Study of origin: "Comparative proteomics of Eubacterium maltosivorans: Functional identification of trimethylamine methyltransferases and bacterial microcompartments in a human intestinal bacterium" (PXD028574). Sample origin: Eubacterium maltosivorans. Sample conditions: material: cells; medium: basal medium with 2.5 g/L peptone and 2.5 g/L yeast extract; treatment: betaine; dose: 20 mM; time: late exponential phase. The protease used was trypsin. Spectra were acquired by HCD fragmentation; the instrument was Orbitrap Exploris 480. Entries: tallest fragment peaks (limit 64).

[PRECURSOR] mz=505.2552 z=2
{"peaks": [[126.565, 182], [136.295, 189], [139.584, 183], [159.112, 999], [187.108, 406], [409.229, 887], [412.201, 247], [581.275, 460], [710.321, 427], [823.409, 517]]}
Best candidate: SVLEGDPHR
How sure: 0.99
Also possible: none
Mods: none; Chemical formula: C42H68N14O15; Calculated mass: 1008.4989 Da; Mass error: -3.0 ppm; Cleavages seen: 4 of 8; Protein: 4Fe-4S dicluster domain-containing protein (CPZ25_017170, A0A4P9CDH4); Residues: 209-217; Measured neutral mass: 1008.496 Da
Peak labels:
409.229 y3
581.275 y5
710.321 y6
823.409 y7
412.201 y7(2+)
187.108 b2
159.112 a2